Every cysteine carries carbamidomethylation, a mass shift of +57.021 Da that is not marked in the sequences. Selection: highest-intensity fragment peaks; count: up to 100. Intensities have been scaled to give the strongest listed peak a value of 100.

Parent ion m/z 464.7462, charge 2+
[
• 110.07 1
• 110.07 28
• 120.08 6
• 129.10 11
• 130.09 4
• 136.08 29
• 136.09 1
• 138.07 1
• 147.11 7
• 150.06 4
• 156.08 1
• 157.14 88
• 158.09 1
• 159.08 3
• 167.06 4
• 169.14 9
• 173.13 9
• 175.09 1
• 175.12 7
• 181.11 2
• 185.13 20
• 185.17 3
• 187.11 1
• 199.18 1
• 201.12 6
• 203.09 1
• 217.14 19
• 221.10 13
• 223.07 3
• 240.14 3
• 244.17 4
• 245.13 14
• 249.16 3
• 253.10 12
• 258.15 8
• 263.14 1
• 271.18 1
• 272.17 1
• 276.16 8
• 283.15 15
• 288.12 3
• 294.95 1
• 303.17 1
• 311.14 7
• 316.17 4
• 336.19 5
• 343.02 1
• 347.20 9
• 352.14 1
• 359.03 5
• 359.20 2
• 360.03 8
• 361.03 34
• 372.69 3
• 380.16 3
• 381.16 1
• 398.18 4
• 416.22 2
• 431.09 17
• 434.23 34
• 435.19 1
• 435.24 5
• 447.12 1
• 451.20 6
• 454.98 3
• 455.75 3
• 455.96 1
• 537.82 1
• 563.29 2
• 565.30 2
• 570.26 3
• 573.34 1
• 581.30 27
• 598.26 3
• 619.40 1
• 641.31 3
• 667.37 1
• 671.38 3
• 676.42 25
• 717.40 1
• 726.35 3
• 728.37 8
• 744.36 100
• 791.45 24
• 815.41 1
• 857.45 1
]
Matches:
1. AIYFSAEK 99%
Modified residues: none
Monoisotopic mass: 927.4702 Da
Precursor error: +8.2 ppm
Share of listed intensity explained: 54%
Protein's organism: Homo sapiens
Precursor neutral mass: 927.478 Da
Residues whose order the peaks leave open: none
Explained peaks:
120.08  imm. F
129.10  y(1)-H2O+
130.09  y(1)-NH3+
136.08  imm. Y
147.11  y(1)+
157.14  a(2)+
159.08  internal-SA
185.13  b(2)+
258.15  y(2)-H2O+
276.16  y(2)+
283.15  internal-YF-CO
288.12  internal-SAE
311.14  internal-YF
347.20  y(3)+
372.69  y(6)++
380.16  internal-YFS-H2O
398.18  internal-YFS
416.22  y(4)-H2O+
434.23  y(4)+
563.29  y(5)-H2O+
581.30  y(5)+
726.35  y(6)-H2O+
744.36  y(6)+
857.45  y(7)+

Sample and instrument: The biological material was derived from Homo sapiens. Fragmentation was carried out by HCD.